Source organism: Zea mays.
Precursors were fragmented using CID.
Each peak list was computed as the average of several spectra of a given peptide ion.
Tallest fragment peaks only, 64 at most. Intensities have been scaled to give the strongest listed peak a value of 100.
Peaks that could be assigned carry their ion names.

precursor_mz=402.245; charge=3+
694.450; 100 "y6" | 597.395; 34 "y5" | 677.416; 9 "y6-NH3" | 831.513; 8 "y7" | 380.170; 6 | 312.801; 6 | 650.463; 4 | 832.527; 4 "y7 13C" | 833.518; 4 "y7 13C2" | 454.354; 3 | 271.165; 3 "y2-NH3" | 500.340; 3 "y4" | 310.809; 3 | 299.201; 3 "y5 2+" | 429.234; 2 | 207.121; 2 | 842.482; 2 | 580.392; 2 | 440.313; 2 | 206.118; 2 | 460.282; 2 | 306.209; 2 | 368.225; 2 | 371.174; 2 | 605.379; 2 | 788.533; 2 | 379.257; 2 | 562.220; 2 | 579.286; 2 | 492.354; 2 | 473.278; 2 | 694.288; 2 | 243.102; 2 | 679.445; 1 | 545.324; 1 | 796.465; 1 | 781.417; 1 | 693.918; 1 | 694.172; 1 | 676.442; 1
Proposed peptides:
  LYPHPPVLLR (0.90)
Monoisotopic mass: 1203.7128 Da
Matched intensity: 71%
Order not shown by the fragments: L1-P3, V7-R10